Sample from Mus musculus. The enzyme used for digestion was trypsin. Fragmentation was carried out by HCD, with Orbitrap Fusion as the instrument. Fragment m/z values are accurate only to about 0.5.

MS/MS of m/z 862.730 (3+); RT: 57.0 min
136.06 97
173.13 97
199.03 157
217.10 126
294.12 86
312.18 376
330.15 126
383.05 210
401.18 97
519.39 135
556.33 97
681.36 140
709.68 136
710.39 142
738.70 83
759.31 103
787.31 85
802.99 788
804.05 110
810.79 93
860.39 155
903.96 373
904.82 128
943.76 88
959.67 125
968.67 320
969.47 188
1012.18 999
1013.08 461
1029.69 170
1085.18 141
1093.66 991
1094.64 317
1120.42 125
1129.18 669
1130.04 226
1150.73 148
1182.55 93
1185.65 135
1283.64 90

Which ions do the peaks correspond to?
556.33 (y4+), 681.36 (y11++), 709.68 (y12++), 802.99 (y13++), 860.39 (y14++), 903.96 (y15++), 968.67 (y16++), 1012.18 (y17++), 1093.66 (y18++), 1129.18 (y19++), 1185.65 (y20++), 217.10 (b2+), 330.15 (b3+), 401.18 (b4+), 959.67 (y16-H2O++), 199.03 (b2-H2O+), 312.18 (b3-H2O+), 383.05 (b4-H2O+ or y3-NH3+), 136.06 (imm. Y)

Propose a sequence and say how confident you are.
ESLAYSESDWGPSLDDYDRRPK
Reliability: 0.99

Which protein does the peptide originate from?
Serine/threonine-protein kinase PAK 5 (Pak5, Q8C015), residues 248 to 269.

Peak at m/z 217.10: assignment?
For m/z 217.10, the assignment is b2+: the first 2 residues (ES), charge 1+.

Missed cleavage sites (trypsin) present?
1, after R19.

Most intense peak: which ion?
At m/z 1012.18: y17++, corresponding to the last 17 residues (SESDWGPSLDDYDRRPK), charge 2+.